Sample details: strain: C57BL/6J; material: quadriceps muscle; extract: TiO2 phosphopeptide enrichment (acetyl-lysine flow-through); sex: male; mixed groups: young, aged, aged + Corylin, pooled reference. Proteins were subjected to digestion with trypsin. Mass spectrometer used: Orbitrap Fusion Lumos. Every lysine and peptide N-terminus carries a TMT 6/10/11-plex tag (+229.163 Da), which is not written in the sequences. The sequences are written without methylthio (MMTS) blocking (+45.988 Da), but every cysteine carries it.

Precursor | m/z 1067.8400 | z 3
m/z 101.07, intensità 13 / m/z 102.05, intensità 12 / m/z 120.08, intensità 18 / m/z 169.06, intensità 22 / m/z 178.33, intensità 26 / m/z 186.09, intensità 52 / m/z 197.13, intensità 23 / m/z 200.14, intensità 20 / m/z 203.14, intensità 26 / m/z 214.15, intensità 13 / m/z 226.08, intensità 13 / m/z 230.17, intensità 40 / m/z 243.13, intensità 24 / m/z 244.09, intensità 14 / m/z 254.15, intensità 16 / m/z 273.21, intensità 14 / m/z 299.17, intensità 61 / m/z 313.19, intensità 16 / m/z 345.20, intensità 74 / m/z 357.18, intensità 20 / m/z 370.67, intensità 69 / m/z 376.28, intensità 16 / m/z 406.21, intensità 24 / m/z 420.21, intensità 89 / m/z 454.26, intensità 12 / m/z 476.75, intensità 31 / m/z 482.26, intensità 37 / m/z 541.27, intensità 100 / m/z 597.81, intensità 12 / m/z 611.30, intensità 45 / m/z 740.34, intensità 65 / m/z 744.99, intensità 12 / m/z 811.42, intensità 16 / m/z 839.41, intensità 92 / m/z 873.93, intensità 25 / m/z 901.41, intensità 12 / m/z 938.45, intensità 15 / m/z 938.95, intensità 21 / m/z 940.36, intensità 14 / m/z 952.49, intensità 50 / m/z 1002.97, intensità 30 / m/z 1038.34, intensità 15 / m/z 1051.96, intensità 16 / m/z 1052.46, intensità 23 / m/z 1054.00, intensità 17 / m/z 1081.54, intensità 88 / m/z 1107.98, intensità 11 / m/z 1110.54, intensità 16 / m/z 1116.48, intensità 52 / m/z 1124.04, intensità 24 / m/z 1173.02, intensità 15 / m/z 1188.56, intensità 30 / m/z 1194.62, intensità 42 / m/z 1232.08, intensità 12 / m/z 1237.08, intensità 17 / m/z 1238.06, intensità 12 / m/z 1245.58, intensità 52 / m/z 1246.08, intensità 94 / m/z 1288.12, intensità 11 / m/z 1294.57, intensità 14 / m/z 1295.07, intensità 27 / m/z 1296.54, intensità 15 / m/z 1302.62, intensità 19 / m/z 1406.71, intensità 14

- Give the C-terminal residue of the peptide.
  Alanine [A].

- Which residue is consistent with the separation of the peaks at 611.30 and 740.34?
  Between the peaks lies a gap of 129.04, matching glutamate (E), for which the residue mass is 129.04.

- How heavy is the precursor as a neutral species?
  First m/z − 1.00728, then × 3: 3200.498 Da.

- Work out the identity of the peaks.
  y_2 203.14
b_1 345.20
b_2 482.26
b_3 611.30
b_4 740.34
b_4^2+ 370.67
b_5 839.41
b_5^2+ 420.21
b_6 952.49
b_6^2+ 476.75
b_7 1081.54
b_7^2+ 541.27
b_8 1194.62
b_8^2+ 597.81
b_10 1406.71
b_15^2+ 1051.96
b_16^2+ 1116.48
b_17^2+ 1173.02
b_19^2+ 1294.57
y_3-18 313.19
b_13-98^2+ 873.93
b_14-98^2+ 938.45
b_15-98^2+ 1002.97
b_16-17^2+ 1107.98
b_17-98^2+ 1124.04
b_18-98^2+ 1188.56
b_19-98^2+ 1245.58
a_2 454.26
a_5 811.42
int(GQ) 186.09
int(EN-18) 226.08
int(LE) 243.13
int(EN) 244.09
int(IGQ) 299.17
int(LEN) 357.18
immonium Q 101.07
immonium E 102.05
tag ion 230.17
b_14-98^2+ iso1 938.95
b_15^2+ iso1 1052.46
b_19-98^2+ iso1 1246.08
b_19^2+ iso1 1295.07

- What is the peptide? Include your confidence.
  DHEEVLEIPDRDS[Phospho]EEELENIIGQIA (prob. 99%)

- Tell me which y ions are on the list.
  y2.

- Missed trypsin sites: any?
  1 (after R11).

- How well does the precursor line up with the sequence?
  With a calculated m/z of 1067.8394, the error comes to +0.5 ppm.